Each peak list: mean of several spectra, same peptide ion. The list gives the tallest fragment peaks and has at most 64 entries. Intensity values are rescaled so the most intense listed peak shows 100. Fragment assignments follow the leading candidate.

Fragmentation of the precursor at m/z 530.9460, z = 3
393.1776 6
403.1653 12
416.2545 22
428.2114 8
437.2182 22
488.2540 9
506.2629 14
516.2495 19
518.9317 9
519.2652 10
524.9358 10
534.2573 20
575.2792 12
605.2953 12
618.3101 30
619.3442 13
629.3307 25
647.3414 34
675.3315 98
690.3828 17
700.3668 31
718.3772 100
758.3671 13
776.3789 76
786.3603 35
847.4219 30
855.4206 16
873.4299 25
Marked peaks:
| m/z | ion |
|---|---|
| 403.1653 | b4-H2O |
| 416.2545 | y3 |
| 428.2114 | y8-H2O++ |
| 437.2182 | y8++ |
| 506.2629 | a5 |
| 516.2495 | b5-H2O |
| 524.9358 | precursor-H2O+++ |
| 534.2573 | b5 |
| 618.3101 | y5 |
| 619.3442 | a6 |
| 629.3307 | b6-H2O |
| 647.3414 | b6 |
| 675.3315 | y6 |
| 690.3828 | a7 |
| 700.3668 | b7-H2O |
| 718.3772 | b7 |
| 758.3671 | y7-H2O |
| 776.3789 | y7 |
| 855.4206 | y8-H2O |
| 873.4299 | y8 |
Hits:
  EGPHLLAPTGSDLQR (prob. 99%)
Elemental formula: C68H111N21O23 | Calculated monoisotopic mass: 1589.8162 Da | Cleavages seen: 7 of 14

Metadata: Organism(s): Zea mays. Ion dissociation was performed by CID.